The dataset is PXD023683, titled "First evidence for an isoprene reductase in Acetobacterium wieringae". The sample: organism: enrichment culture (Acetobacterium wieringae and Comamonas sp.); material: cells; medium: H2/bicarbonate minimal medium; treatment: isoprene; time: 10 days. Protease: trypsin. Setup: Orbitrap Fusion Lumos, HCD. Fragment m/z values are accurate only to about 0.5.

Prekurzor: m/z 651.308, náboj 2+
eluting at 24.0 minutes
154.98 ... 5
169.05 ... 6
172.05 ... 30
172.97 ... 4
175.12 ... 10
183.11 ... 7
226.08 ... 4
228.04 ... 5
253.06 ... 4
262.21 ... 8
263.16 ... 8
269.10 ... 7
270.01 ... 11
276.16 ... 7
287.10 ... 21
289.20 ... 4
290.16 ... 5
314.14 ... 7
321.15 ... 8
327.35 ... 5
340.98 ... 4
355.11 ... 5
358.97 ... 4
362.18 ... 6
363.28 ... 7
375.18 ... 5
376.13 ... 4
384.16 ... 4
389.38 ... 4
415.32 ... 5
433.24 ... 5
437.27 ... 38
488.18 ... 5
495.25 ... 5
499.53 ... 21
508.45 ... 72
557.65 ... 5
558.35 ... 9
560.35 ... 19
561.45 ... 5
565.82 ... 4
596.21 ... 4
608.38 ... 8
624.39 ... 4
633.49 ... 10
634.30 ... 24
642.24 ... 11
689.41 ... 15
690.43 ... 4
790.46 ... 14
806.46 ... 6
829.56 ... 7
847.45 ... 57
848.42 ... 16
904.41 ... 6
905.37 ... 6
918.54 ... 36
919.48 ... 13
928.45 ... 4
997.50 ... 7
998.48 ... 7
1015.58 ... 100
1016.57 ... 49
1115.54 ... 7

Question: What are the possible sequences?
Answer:
- NGDPAGTEGQSLR	0.98

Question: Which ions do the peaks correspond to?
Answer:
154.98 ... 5 b2-NH3
169.05 ... 6 n/a
172.05 ... 30 b2
172.97 ... 4 n/a
175.12 ... 10 y1
183.11 ... 7 n/a
226.08 ... 4 n/a
228.04 ... 5 n/a
253.06 ... 4 n/a
262.21 ... 8 n/a
263.16 ... 8 n/a
269.10 ... 7 b3-H2O
270.01 ... 11 b3-NH3
276.16 ... 7 n/a
287.10 ... 21 b3
289.20 ... 4 n/a
290.16 ... 5 n/a
314.14 ... 7 n/a
321.15 ... 8 n/a
327.35 ... 5 n/a
340.98 ... 4 n/a
355.11 ... 5 n/a
358.97 ... 4 n/a
362.18 ... 6 n/a
363.28 ... 7 n/a
375.18 ... 5 y3
376.13 ... 4 n/a
384.16 ... 4 b4
389.38 ... 4 n/a
415.32 ... 5 n/a
433.24 ... 5 n/a
437.27 ... 38 b5-H2O
488.18 ... 5 n/a
495.25 ... 5 b6-NH3
499.53 ... 21 y10-H2O++
508.45 ... 72 y10++
557.65 ... 5 n/a
558.35 ... 9 n/a
560.35 ... 19 y5
561.45 ... 5 y5 iso1
565.82 ... 4 y11++
596.21 ... 4 b7-NH3
608.38 ... 8 n/a
624.39 ... 4 n/a
633.49 ... 10 n/a
634.30 ... 24 n/a
642.24 ... 11 precursor-H2O++
689.41 ... 15 y6
690.43 ... 4 y6 iso1
790.46 ... 14 y7
806.46 ... 6 n/a
829.56 ... 7 n/a
847.45 ... 57 y8
848.42 ... 16 y8 iso1
904.41 ... 6 n/a
905.37 ... 6 n/a
918.54 ... 36 y9
919.48 ... 13 y9 iso1
928.45 ... 4 n/a
997.50 ... 7 n/a
998.48 ... 7 y10-NH3
1015.58 ... 100 y10
1016.57 ... 49 y10 iso1
1115.54 ... 7 n/a

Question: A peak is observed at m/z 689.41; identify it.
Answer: The ion at m/z 689.41 is y6, corresponding to the last 6 residues (EGQSLR), charge 1+.

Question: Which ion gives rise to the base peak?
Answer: The ion y10 gives the peak at m/z 1015.58; it corresponds to the last 10 residues (PAGTEGQSLR), charge 1+.